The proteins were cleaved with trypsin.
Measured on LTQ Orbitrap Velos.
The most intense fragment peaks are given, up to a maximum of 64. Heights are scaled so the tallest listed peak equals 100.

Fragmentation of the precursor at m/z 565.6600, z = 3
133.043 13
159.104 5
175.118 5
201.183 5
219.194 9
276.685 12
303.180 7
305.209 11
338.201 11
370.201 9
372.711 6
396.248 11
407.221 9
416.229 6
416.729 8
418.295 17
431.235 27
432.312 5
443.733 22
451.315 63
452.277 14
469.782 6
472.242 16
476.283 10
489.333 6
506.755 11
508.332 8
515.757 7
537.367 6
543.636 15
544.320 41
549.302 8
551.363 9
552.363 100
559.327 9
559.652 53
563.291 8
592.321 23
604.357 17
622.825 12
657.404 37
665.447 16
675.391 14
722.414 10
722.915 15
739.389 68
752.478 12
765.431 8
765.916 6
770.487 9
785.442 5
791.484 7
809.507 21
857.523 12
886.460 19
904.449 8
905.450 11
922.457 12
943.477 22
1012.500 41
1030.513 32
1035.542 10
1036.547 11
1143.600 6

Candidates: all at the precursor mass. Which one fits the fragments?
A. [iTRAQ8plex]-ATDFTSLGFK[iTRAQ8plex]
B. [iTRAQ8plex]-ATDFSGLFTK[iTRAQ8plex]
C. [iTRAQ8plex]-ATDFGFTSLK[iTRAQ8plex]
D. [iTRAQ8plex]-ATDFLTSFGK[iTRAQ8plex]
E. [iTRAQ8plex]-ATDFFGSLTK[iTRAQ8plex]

[iTRAQ8plex]-ATDFFGSLTK[iTRAQ8plex], choice E. b and y ions that find a matching peak: 3 for A, 6 for B, 5 for C, 4 for D and 12 for E.

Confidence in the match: 0.99
Identified fragments: 451.315 = y1 | 552.363 = y2 | 276.685 = y2^2 | 665.447 = y3 | 752.478 = y4 | 809.507 = y5 | 592.321 = b3 | 739.389 = b4 | 886.460 = b5 | 943.477 = b6 | 1030.513 = b7 | 1143.600 = b8 | 791.484 = y5-H2O | 396.248 = y5-H2O^2 | 469.782 = y6-H2O^2 | 1012.500 = b7-H2O | 559.652 = p-H2O^3 | 305.209 = cleaved tag